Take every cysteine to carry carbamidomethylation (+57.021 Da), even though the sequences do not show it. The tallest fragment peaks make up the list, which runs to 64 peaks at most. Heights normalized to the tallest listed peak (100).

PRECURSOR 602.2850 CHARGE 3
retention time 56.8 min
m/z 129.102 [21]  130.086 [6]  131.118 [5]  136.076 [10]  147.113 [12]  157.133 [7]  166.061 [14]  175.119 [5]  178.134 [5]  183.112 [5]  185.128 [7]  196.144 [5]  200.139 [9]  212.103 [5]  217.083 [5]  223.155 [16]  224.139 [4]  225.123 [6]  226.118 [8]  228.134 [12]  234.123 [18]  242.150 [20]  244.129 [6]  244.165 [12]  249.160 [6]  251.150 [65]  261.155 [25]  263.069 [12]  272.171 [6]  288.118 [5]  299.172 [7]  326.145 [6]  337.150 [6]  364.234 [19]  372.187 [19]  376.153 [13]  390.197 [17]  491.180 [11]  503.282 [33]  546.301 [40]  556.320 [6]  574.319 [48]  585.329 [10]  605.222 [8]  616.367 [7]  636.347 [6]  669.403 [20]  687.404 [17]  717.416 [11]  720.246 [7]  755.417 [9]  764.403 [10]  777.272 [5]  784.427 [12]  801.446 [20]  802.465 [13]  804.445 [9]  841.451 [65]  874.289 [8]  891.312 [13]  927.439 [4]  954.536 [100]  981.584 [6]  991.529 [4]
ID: M[Oxidation]DLDNDGNLNIAIENK
Posterior probability: 0.99
Formula: C73H121N21O30S | Monoisotopic mass: 1803.8309 Da | Precursor mass error: +1.3 ppm | Explained intensity: 33% | Bond coverage: 14 of 15 | Organism: Segatella baroniae | Observed mass: 1803.833 Da
Assignments: y5 = 574.319 | y4 = 503.282 | y2 = 261.155 | y1-H2O = 129.102 | y7 = 801.446 | y3-H2O = 372.187 | y6 = 687.404 | y3 = 390.197 | b8 = 891.312 | b3 = 376.153 | b2 = 263.069 | y1 = 147.113 | b4 = 491.180 | b5 = 605.222 | b8-NH3 = 874.289 | b6 = 720.246 | internal NIA = 299.172 | y2-NH3 = 244.129 | y1-NH3 = 130.086 | b7 = 777.272
Probably co-isolated: LHLGDINGIPR [z=2] - y1 = 175.119 | b2 = 251.150 | y2 = 272.171 | b3 = 364.234 | y5 = 556.320 | y6 = 669.403 | y7 = 784.427 | y8 = 841.451 | y9 = 954.536

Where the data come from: The analysed material came from Segatella baroniae B14. Experimental condition: strain: B14; material: cells; medium: M2-B. The proteins underwent trypsin digestion. The mass spectrometer used was Q Exactive HF, with HCD as the fragmentation method.